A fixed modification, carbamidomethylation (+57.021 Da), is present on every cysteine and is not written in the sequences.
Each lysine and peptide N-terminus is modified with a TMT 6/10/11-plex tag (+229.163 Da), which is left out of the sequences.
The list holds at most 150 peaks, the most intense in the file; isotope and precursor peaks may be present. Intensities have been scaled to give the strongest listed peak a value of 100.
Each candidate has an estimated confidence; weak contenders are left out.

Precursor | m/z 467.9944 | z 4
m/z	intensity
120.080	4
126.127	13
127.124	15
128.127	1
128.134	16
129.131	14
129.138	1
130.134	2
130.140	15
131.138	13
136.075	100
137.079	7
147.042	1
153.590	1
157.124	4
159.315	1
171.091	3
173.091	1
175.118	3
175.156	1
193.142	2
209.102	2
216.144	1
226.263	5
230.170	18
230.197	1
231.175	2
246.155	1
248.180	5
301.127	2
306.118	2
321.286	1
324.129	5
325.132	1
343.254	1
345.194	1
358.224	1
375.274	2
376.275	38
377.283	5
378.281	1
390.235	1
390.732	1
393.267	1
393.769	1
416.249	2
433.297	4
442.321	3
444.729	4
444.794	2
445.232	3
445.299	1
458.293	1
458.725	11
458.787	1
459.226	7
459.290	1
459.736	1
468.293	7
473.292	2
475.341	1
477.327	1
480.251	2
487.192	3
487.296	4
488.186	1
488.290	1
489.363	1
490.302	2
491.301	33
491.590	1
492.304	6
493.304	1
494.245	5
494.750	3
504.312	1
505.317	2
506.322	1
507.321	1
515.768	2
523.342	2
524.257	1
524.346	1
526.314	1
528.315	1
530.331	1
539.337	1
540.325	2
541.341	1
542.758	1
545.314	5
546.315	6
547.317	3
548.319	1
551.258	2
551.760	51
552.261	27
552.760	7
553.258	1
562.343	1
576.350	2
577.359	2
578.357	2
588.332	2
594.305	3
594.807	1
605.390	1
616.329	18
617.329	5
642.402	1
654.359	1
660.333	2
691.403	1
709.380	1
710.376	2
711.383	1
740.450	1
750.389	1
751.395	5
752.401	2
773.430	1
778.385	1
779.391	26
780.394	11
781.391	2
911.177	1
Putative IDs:
- WAEYHADIYDK (secure)
Modified residues: only the fixed ones | Calculated mass: 1867.9510 Da | Precursor mass error: -1.4 ppm | Matched intensity: 77% | Bonds covered: 9 of 10 | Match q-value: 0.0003 | Organism: Homo sapiens
Matched peaks:
136.075: immonium Y
551.760: b7++
376.275: y1
491.301: y2
552.261: b7++ isotope
779.391: b4
616.329: b3
230.170: intact tag
128.134: reporter
127.124: reporter
130.140: reporter
129.131: reporter
126.127: reporter
131.138: reporter
780.394: b4 isotope
458.725: b5++
137.079: immonium Y isotope
459.226: b5++ isotope
552.760: b7++ 2nd isotope
492.304: y2 isotope
324.129: HAD internal
751.395: a4
494.245: b6++
617.329: b3 isotope
487.192: YHAD internal
494.750: b6++ isotope
781.391: b4 2nd isotope
416.249: b1
588.332: a3
209.102: HA internal
752.401: a4 isotope
301.127: YH internal
130.134: reporter
473.292: y2-H2O
231.175: intact tag isotope
654.359: y3
553.258: b7++ 3rd isotope
493.304: y2 2nd isotope
246.155: y2++
459.290: a2
128.127: reporter
325.132: HAD internal isotope
129.138: reporter
542.758: b7-H2O++

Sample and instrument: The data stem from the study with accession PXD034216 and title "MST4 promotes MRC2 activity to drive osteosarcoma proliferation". The sample was obtained from Homo sapiens. The sample: strain: SaOS-2; material: osteosarcoma cells; tmt mix: MST4 overexpression and empty vector control, three replicates each. Enzyme: trypsin. Acquired on Orbitrap Fusion with HCD.